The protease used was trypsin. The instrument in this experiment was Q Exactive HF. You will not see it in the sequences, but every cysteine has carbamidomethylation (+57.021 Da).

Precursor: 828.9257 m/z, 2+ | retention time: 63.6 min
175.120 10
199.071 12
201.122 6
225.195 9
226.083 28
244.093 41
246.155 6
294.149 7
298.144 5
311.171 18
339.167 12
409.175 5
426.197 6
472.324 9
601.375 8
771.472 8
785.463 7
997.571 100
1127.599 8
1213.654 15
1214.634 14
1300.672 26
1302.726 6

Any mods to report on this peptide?
No, none to report.

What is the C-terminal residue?
R, arginine.

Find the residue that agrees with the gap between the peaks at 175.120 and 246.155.
The gap amounts to 71.035; the matching residue is alanine (A) at residue mass 71.037.

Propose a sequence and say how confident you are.
ENISSEPEAVEIIAR
Reliability: 99%

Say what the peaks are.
{"175.12": "y1", "201.12": "internal-IS", "226.08": "b2-H2O", "244.09": "b2", "246.16": "y2", "339.17": "b3-H2O", "426.20": "b4-H2O", "472.32": "y4", "601.38": "y5", "771.47": "y7", "997.57": "y9", "1213.65": "y11", "1300.67": "y12"}

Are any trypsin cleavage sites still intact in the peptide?
There are none.

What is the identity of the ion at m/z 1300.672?
mz=1300.672; ion=y12; description=the last 12 residues (SSEPEAVEIIAR), charge 1+

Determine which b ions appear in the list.
b2.

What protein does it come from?
DNA-directed DNA polymerase (dnaX, A0A0H2UPM2), residues 193 to 207.